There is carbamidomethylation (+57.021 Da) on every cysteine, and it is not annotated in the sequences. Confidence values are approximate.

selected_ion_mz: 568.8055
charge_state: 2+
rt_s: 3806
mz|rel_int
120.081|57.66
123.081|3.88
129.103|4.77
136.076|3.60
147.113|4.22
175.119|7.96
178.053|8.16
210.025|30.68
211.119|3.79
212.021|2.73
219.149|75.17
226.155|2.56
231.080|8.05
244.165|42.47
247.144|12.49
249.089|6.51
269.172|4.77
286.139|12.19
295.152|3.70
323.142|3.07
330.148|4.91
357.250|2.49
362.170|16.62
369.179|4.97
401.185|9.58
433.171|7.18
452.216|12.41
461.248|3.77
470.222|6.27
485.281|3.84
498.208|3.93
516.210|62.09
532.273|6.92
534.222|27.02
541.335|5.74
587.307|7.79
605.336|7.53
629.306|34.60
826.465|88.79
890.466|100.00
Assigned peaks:
147.113 y1
244.165 y2
357.250 y3
605.336 y5
890.466 y8
247.144 b2
362.170 b3
532.273 b5
129.103 y1-18
226.155 y2-18
541.335 y5-64
826.465 y8-64
219.149 a2
231.080 internal M[Oxidation]T-18
249.089 internal M[Oxidation]T
286.139 internal VDA
120.081 imm F
First choice: FVDAVM[Oxidation]TIPK, very high, 99%
Mods: oxidation on M6
Formula: C52H85N11O15S
Monoisotopic mass: 1135.5947 Da
Precursor error: +1.5 ppm
Bonds covered: 6 of 9
Protein's organism: Chlamydomonas reinhardtii
Observed mass: 1135.596 Da

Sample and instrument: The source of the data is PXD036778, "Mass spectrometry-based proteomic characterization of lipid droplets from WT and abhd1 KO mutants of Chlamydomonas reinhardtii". The sample is from Chlamydomonas reinhardtii. Sample details: material: isolated lipid droplets; treatment: nitrogen starvation; genotype: abhd1-2 knockout. Protein cleavage by trypsin. Acquisition was done on Q Exactive HF.